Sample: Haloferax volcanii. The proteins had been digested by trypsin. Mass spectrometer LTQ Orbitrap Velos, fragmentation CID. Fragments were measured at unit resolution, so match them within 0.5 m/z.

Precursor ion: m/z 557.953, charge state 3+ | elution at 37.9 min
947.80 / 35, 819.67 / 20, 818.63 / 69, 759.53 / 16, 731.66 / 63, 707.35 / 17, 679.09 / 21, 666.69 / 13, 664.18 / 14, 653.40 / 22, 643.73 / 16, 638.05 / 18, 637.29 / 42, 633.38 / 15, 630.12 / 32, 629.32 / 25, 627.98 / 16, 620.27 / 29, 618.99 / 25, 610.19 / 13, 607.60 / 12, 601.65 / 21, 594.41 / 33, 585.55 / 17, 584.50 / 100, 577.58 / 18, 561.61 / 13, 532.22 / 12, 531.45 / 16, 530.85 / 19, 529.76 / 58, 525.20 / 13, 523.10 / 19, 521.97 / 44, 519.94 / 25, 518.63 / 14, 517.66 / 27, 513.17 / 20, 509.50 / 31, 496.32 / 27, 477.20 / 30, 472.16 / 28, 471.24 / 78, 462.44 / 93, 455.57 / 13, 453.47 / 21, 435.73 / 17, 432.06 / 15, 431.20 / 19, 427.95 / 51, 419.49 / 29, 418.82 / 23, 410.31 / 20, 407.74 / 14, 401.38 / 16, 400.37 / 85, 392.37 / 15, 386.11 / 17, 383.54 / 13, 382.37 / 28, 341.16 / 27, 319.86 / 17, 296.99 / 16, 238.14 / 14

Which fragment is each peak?
| m/z | ion |
|---|---|
| 584.50 | y6 |
| 731.66 | y7 |
| 818.63 | y8 |
| 947.80 | y9 |
| 319.86 | b5^2 |
| 427.95 | b7^2 |
| 601.65 | b10^2 |
| 382.37 | y4-H2O or b3-H2O |
| 400.37 | y4 or b3 |
| 471.24 | b8^2 or y5 |
| 627.98 | b11-H2O^2 or y12-H2O^2 |
| 637.29 | y12^2 or b11^2 |
| 585.55 | y6+i |
| 819.67 | y8+i |

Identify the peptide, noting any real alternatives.
NREHTSESFIAPGVK, 99%

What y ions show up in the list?
y6, y7, y8 and y9.

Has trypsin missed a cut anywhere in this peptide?
1 skipped, after R2.